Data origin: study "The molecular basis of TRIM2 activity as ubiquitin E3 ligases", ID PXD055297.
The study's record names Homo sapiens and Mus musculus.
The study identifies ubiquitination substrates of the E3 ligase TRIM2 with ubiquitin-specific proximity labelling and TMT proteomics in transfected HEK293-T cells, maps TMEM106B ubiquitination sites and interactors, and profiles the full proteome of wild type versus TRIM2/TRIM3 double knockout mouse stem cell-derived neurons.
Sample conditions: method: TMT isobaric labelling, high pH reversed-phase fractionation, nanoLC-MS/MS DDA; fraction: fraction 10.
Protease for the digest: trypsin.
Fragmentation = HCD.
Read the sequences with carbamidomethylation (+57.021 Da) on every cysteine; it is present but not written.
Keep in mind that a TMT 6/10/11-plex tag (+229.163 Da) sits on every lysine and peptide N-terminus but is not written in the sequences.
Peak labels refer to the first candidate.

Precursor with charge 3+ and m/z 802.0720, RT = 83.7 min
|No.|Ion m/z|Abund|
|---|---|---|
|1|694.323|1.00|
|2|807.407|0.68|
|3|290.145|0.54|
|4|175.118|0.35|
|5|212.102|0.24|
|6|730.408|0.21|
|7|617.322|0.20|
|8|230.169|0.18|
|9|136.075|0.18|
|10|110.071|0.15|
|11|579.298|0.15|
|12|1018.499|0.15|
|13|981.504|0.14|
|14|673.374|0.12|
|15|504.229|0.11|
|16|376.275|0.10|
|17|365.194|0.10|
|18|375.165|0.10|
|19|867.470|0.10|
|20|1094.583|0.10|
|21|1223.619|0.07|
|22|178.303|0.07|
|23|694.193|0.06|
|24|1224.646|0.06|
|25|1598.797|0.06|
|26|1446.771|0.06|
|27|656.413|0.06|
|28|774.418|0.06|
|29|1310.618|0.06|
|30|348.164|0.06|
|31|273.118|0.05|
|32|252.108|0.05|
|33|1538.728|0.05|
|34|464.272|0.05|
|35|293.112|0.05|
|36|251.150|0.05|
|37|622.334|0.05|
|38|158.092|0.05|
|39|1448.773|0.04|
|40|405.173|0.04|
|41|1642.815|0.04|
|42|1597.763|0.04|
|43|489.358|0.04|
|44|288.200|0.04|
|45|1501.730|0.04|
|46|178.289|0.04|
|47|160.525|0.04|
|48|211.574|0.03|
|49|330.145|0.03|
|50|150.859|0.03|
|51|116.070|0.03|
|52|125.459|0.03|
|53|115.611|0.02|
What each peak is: y1 175.118 | y2 290.145 | y3 405.173 | y5 617.322 | y6 730.408 | y7 867.470 | y8 981.504 | y9 1094.583 | y10 1223.619 | b2 464.272 | b3 579.298 | b4 694.323 | b5 807.407 | b7 1018.499 | b9 1310.618 | y1-NH3 158.092 | y2-NH3 273.118 | PN internal 212.102 | HL internal 251.150 | NH internal 252.108 | YE internal 293.112 | LNH internal 365.194 | PNY internal 375.165 | imm H 110.071 | imm Y 136.075 | tag ion 230.169
Proposed peptide: SFDDIPNYELNHLIVDDR
Match confidence: 0.99
Elemental formula: C104[13C]4H163N26[15N]O35 | Precursor error: +1.3 ppm | Matched intensity: 78% | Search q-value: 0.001 | Source protein: Carbohydrate sulfotransferase 12 (Chst12, Q99LL3) | Protein positions: 150-167 | Taxon: Mus musculus | Observed mass: 2403.194 Da | Residues whose order the peaks leave open: S1-F2, P6-N7, I14-V15